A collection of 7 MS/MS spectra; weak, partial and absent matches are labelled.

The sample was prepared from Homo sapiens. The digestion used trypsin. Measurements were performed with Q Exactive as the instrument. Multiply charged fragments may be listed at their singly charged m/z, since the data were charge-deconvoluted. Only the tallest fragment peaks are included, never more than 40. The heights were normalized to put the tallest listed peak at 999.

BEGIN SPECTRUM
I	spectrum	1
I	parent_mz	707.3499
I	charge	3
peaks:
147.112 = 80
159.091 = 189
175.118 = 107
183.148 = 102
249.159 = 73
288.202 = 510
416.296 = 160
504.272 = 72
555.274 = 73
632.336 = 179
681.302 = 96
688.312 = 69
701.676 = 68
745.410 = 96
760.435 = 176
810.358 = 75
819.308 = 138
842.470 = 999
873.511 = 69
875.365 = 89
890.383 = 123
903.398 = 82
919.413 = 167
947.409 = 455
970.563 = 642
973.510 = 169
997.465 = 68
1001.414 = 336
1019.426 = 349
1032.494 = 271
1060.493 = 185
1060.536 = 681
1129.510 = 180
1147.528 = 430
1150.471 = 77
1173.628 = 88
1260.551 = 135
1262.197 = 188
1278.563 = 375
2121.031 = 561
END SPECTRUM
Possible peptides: {"DNWHEHISMPLQTDLRK": "very likely, 90%"}
Modified residues: none
Matched intensity: 26%
Cleavages seen: 7 of 16
Assigned peaks: y1 147.112; imm W 159.091; y3 416.296; int(PLQTD) 555.274; parent-NH3+++ 701.676; y6 760.435; b6 819.308; y7 873.511; y8 970.563; b8-H2O 1001.414; b8 1019.426; b9 1150.471

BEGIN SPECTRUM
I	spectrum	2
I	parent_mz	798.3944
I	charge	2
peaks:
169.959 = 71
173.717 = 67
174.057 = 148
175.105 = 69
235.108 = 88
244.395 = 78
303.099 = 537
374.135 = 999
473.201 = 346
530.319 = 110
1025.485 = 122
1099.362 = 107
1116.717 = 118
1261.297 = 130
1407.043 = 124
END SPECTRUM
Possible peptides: {"[Acetyl]-MEAVVNLYQEVMK": "very likely, 90%"}
Modified residues: acetylation on the N-terminus
Matched intensity: 65%
Cleavages seen: 4 of 12
Assigned peaks: b1 174.057; b2 303.099; b3 374.135; b4 473.201

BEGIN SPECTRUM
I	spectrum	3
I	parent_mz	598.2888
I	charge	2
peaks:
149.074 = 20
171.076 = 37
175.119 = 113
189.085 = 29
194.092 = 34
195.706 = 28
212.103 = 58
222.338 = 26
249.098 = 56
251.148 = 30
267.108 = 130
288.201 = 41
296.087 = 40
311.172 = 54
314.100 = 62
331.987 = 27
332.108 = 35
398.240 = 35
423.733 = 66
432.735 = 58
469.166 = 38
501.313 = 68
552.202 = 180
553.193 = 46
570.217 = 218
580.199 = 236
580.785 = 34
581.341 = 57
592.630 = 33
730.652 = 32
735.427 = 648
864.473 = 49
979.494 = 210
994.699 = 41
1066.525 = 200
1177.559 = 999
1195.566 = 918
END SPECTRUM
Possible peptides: {"ESDEHPNVIR": "near certain, 99%"}
Modified residues: none
Matched intensity: 58%
Cleavages seen: 7 of 9
Assigned peaks: y1 175.119; a2 189.085; y2 288.201; int(PNV) 311.172; b3-H2O 314.100; b3 332.108; y7-H2O++ 423.733; y7++ 432.735; int(SDEH) 469.166; y4 501.313; b5-H2O 580.199; y5-NH3 581.341; y6 735.427; y7 864.473; y8 979.494; y9 1066.525; parent 1195.566

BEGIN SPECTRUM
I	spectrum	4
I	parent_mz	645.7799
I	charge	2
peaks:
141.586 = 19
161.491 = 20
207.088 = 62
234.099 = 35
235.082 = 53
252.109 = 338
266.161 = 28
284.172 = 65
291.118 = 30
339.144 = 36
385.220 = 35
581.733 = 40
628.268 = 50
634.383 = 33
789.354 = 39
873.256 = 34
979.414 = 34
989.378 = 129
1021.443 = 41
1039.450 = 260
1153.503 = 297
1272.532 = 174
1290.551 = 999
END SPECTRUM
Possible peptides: {"HNSYTCEATHK": "near certain, 99%"}
Modified residues: none
Matched intensity: 83%
Cleavages seen: 6 of 10
Assigned peaks: b2-H2O 234.099; b2-NH3 235.082; b2 252.109; y2-H2O 266.161; y2 284.172; b3 339.144; y3 385.220; y7 789.354; b9-H2O 989.378; y9-H2O 1021.443; y9 1039.450; y10 1153.503; parent 1290.551

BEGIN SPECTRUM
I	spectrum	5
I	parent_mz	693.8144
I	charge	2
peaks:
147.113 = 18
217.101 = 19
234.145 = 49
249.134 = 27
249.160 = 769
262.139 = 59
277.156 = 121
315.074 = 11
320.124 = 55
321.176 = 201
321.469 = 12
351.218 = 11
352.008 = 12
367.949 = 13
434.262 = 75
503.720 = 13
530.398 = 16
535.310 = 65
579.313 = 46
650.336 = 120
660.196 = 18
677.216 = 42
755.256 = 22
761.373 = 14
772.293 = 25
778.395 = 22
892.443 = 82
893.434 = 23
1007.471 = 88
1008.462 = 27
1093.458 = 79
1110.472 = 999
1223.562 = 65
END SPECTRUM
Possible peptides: {"YICDNQDTISSK": "near certain, 99%"}
Modified residues: none
Matched intensity: 87%
Cleavages seen: 11 of 11
Assigned peaks: y1 147.113; int(IC) 217.101; y2 234.145; a2 249.160; b2 277.156; y3 321.176; y4 434.262; y5 535.310; y6 650.336; y7-NH3 761.373; y7 778.395; y8 892.443; y9 1007.471; y10-NH3 1093.458; y10 1110.472; y11 1223.562

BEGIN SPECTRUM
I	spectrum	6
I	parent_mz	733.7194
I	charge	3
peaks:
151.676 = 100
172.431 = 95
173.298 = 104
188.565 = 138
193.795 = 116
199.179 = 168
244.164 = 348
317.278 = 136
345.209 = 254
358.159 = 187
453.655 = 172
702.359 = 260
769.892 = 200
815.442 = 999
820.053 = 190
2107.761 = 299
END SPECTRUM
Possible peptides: {"IIDSLEWLDDAIIDEITPK": "toss-up, 60%"}
Assigned peaks: a2 199.179; y2 244.164; y3 345.209; int(IDE) 358.159; y6 702.359; y7 815.442

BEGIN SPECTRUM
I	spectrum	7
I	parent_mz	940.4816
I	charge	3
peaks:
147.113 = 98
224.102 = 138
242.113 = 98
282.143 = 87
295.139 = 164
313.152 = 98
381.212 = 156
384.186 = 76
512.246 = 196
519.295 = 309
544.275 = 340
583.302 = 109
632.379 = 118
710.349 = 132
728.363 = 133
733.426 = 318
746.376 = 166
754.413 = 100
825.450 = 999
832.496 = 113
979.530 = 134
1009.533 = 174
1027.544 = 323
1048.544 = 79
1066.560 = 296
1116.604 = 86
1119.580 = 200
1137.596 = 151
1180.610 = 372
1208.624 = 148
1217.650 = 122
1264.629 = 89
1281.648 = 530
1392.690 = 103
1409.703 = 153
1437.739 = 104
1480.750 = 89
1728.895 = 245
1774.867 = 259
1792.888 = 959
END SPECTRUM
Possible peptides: {"TTPPSVYPLAPGSAAQTNSM[Oxidation]VTLGCLVK": "near certain, 99%"}
Modified residues: oxidation on M20
Matched intensity: 75%
Cleavages seen: 14 of 27
Assigned peaks: y1 147.113; int(PGS-H2O) 224.102; int(PGS) 242.113; b3-H2O 282.143; int(APGS) 313.152; int(PPSV) 381.212; int(PGSAA) 384.186; int(PGSAAQ) 512.246; y5 519.295; int(PPSVY) 544.275; b6 583.302; y6 632.379; b7-H2O 728.363; y7 733.426; b7 746.376; y8 832.496; y9 979.530; b10-H2O 1009.533; b10 1027.544; y10-H2O 1048.544; y10 1066.560; y11-CH4SO 1116.604; y11 1180.610; y12-CH4SO 1217.650; y12-NH3 1264.629; y12 1281.648; y13 1409.703; y14 1480.750; y18-CH4SO 1728.895; y18-H2O 1774.867; y18 1792.888